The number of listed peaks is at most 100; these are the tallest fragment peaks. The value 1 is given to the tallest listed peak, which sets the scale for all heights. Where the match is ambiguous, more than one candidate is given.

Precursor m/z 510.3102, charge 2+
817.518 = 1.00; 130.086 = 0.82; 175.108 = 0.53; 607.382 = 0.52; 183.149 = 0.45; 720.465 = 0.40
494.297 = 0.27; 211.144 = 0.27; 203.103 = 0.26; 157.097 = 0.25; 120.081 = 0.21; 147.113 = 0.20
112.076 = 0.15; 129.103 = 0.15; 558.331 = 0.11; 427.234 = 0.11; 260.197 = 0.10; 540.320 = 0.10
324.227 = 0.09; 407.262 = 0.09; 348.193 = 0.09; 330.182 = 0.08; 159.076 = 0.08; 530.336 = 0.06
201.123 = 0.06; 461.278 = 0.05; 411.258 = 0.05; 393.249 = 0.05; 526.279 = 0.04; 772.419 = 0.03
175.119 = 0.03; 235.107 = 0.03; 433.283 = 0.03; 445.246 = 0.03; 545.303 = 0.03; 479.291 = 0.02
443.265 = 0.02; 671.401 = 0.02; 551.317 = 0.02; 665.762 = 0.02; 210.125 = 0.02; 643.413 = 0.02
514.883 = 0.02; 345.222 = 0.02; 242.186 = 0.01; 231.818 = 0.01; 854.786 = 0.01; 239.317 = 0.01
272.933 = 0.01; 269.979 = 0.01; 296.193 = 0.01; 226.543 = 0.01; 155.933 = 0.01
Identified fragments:
- 147.113: y1
- 260.197: y2
- 407.262: y3
- 494.297: y4
- 607.382: y5
- 720.465: y6
- 817.518: y7
- 203.103: b2
- 129.103: y1-18
- 130.086: y1-17
- 242.186: y2-18
- 175.108: a2
- 183.149: internal PL-28
- 201.123: internal LS
- 211.144: internal PL
- 235.107: internal SF
- 324.227: internal PLL
- 330.182: internal LSF-18
- 348.193: internal LSF
- 411.258: internal PLLS
- 461.278: internal LLSF
- 558.331: internal PLLSF
- 120.081: imm F
Putative IDs:
1. TTPLLSFLK (prob. 0.99)
Theoretical neutral mass: 1018.6063 Da
Intensity explained: 82%
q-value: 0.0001
Source protein: Regulator of nonsense transcripts 3B (UPF3B, Q9BZI7)
Position in protein: 197-205
Species: Homo sapiens
Order not fixed by the main ion series: none

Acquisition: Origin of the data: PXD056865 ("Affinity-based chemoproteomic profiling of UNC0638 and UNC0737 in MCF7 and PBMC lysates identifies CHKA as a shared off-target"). The sample derives from Homo sapiens. Conditions of this sample: strain: MCF7; material: whole cell lysate; extract: affinity pull-down on immobilised UNC0965 (biotinylated UNC0638). Peptides were produced with trypsin as the protease. The mass spectrometer used for acquisition was Q Exactive. Note that fragments of known charge are reported as if singly charged.